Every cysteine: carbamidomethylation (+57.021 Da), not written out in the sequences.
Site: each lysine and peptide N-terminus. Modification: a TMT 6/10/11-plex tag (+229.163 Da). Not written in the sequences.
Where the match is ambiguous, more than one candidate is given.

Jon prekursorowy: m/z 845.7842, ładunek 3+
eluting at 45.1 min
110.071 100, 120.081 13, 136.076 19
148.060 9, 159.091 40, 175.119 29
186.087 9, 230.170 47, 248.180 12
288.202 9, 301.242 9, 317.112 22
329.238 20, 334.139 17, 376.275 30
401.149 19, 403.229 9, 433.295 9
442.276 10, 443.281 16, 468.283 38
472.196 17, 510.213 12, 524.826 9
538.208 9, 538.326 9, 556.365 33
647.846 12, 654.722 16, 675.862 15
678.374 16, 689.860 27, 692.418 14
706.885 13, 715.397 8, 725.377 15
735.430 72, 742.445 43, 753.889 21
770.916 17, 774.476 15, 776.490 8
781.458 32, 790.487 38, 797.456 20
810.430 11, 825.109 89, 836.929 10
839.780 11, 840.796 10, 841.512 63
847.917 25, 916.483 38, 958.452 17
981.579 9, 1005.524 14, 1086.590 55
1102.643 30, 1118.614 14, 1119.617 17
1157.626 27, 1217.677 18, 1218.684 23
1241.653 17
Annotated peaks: 110.071 imm(H), 159.091 imm(W), 175.119 y1, 230.170 whole tag, 401.149 internal PGMD, 403.229 y3, 443.281 b2, 538.208 internal PGMDH, 556.365 b3, 647.846 y12^2, 689.860 b10^2, 725.377 b11^2, 742.445 b4, 753.889 b12^2, 810.430 b13^2, 839.780 parent-H2O^3, 841.512 b5, 847.917 y16^2, 916.483 y8, 1086.590 y10, 1157.626 y11, 1241.653 b9
Best match: NVLWVPGMDHAGIATQNVVER
Estimated probability: 98%
Modified residues: only the fixed ones | Elemental formula: C109[13C]4H180N31[15N]O32S | Matched intensity: 45% | Precursor neutral mass: 2534.331 Da | Stretches of unproven order: N1-V2, P6-D9, A14-V18, V19-E20

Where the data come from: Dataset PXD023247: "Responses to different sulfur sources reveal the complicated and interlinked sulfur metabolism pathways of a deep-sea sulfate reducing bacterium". The sample analysed here came from Oceanidesulfovibrio marinus. Sample details: run type: fraction series; strain: CS1; material: cells. Enzyme: trypsin. The instrument was Q Exactive Plus, and the fragmentation method was HCD.